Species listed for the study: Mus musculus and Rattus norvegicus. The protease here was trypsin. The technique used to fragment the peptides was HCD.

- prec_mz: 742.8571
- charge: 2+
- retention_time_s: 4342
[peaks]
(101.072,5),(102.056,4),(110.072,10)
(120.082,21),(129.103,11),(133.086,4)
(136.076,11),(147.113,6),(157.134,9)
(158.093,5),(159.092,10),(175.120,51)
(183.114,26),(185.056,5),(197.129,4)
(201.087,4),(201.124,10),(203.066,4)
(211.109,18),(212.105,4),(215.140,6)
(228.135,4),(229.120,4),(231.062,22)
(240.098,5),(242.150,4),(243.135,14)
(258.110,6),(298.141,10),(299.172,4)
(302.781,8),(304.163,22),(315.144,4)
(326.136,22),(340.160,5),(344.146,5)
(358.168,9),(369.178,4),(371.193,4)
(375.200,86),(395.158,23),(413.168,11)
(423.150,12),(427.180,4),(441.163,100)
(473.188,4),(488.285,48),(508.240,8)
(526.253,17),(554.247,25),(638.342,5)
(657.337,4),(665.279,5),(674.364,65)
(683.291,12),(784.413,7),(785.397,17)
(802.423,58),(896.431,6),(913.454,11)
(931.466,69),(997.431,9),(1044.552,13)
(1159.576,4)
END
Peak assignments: 175.120 is y1 +R | 304.163 is y2 +E | 375.200 is y3 +A | 488.285 is y4 +I | 674.364 is y5 +W | 802.423 is y6 +Q | 931.466 is y7 +E | 1044.552 is y8 +L | 1159.576 is y9 +D | 211.109 is b2 +[-18.0106]-EV | 326.136 is b3 +D | 441.163 is b4 +D | 554.247 is b5 +L | 683.291 is b6 +E | 997.431 is b8 +QW | 158.093 is y1-NH3 | 657.337 is y5-NH3 | 784.413 is y6-H2O | 785.397 is y6-NH3 | 913.454 is y7-H2O | 423.150 is b4-H2O | 665.279 is b6-H2O | 183.114 is a2 | 298.141 is a3 | 413.168 is a4 | 526.253 is a5 | 201.087 is int. AE | 201.124 is int. DL-CO | 203.066 is int. DD-CO | 215.140 is int. LE-CO | 229.120 is int. DL | 231.062 is int. DD | 240.098 is int. EQ-H2O | 243.135 is int. LE | 258.110 is int. EQ | 315.144 is int. QW | 344.146 is int. DDL | 371.193 is int. LEQ | 473.188 is int. DDLE | 101.072 is imm Q | 102.056 is imm E | 159.092 is imm W
Putative peptide: [-18.0106]-EVDDLEQWIAER
Confidence: 75%
Measured neutral mass: 1483.700 Da